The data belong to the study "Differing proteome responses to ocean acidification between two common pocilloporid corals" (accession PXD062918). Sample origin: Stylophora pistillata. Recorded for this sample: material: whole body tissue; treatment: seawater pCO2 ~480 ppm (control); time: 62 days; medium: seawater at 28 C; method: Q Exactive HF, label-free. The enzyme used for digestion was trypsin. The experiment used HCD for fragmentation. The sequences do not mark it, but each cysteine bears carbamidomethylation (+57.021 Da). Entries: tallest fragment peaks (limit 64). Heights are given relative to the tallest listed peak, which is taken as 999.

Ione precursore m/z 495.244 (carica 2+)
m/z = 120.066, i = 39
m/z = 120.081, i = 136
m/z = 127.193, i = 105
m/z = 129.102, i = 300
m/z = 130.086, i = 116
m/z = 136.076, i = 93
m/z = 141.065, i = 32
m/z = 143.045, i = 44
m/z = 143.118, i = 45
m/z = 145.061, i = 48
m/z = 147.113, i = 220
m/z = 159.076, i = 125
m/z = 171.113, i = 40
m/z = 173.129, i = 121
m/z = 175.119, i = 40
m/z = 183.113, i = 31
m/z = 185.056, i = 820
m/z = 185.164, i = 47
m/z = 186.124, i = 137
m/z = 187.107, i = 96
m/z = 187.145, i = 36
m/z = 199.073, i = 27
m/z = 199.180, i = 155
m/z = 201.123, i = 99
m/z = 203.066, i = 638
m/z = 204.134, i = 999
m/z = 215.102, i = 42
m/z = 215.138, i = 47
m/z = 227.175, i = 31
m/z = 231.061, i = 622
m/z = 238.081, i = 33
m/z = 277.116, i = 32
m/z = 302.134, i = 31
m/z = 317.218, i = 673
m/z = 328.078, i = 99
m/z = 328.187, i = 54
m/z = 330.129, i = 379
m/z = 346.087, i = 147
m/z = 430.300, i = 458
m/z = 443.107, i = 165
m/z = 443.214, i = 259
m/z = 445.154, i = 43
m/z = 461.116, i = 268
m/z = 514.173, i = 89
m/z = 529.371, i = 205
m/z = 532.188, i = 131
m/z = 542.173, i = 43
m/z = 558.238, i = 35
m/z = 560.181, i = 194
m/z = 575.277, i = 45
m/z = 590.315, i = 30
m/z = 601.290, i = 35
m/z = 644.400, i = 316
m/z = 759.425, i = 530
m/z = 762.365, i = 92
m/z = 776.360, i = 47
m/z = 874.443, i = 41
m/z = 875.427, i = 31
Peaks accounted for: 147.113 (y1) | 204.134 (y2) | 317.218 (y3) | 430.300 (y4) | 529.371 (y5) | 644.400 (y6) | 759.425 (y7) | 874.443 (y8) | 231.061 (b2) | 346.087 (b3) | 461.116 (b4) | 560.181 (b5) | 129.102 (y1-H2O) | 130.086 (y1-NH3) | 186.124 (y2-H2O) | 187.107 (y2-NH3) | 328.078 (b3-H2O) | 443.107 (b4-H2O) | 542.173 (b5-H2O) | 203.066 (a2) | 532.188 (a5) | 143.118 (internal IG-CO) | 171.113 (internal IG) | 199.180 (internal II-CO) | 215.102 (internal DV) | 227.175 (internal II) | 328.187 (internal DVI) | 330.129 (internal DDV) | 443.214 (internal DDVI) | 445.154 (internal DDDV)
Top hit: DDDDVIIGK (very strong)
Calculated monoisotopic mass: 988.4713 Da | Backbone bonds with an ion: 8 of 8 | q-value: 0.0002 | Measured neutral mass: 988.473 Da | Residues whose order the peaks leave open: none